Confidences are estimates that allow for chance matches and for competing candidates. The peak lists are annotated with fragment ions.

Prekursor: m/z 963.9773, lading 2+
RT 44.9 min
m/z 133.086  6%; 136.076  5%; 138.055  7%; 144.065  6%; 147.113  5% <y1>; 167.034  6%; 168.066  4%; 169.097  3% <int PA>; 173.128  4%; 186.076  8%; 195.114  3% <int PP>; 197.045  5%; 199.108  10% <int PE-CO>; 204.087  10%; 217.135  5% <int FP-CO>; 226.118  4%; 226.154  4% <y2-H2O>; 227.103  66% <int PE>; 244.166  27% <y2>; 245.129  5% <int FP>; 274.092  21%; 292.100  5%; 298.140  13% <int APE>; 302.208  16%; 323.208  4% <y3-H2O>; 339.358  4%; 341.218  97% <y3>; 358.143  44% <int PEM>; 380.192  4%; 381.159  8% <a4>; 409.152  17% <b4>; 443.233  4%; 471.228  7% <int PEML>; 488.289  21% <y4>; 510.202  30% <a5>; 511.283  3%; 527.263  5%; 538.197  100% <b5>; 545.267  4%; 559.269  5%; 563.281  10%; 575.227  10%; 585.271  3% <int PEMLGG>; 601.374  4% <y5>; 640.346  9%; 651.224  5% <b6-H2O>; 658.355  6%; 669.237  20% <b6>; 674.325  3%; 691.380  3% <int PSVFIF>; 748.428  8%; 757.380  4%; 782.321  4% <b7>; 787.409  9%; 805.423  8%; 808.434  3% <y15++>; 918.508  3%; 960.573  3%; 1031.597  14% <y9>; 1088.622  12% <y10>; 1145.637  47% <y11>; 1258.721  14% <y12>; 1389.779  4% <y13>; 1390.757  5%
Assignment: C(pyrocam)PAPEMLGGPSVFIFPPK (70%); none of these (30%)
Measured neutral mass: 1925.940 Da

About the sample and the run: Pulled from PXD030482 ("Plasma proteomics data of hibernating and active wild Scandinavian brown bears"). Sample source (organism): Ursus arctos arctos. Plasma proteomics of wild subadult Scandinavian brown bears sampled during hibernation (winter) and in the active state (summer). Paired winter and summer samples from the same bears allow identification of proteins linked to hibernation physiology. Sample details: material: blood plasma (EDTA); extract: 50K MWCO filter permeate. Peptides were generated by digestion with trypsin. Acquired on Q Exactive HF with HCD.